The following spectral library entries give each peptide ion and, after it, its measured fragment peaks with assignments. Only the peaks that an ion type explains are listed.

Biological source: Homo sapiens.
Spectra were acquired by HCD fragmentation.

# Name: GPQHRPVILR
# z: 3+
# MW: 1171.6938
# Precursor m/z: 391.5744
m/z | Int. [%] | Ion
---: | ---: | ---:
110.072 | 4.22 | imm. H
112.087 | 6.38 | imm. R-NH3
127.087 | 37.43 | a_2
155.082 | 19.02 | b_2
169.134 | 6.92 | internal-PV-CO
175.120 | 29.73 | y_1
197.129 | 4.49 | internal-PV
226.120 | 6.66 | internal-PQ
265.130 | 2.18 | b_3-H2O
283.142 | 2.15 | b_3
288.203 | 6.35 | y_2
288.655 | 15.05 | b_5^2
294.168 | 5.46 | internal-HR
299.209 | 13.09 | y_5^2
368.746 | 4.25 | y_6-NH3^2
372.566 | 27.69 | y_9^3
372.900 | 36.31 | y_9^3+i
377.261 | 20.20 | y_6^2
385.569 | 2.17 | p-H2O^3
385.899 | 4.24 | p-NH3^3
386.717 | 2.07 | b_7^2
401.289 | 14.43 | y_3
437.276 | 6.55 | y_7-NH3^2
443.258 | 4.76 | b_8^2
445.789 | 100.00 | y_7^2
500.363 | 7.74 | y_4
501.306 | 51.40 | y_8-NH3^2
509.819 | 95.18 | y_8^2
558.349 | 6.52 | y_9^2
576.302 | 4.84 | b_5
597.410 | 54.17 | y_5
736.481 | 2.19 | y_6-NH3
Reliability: 99%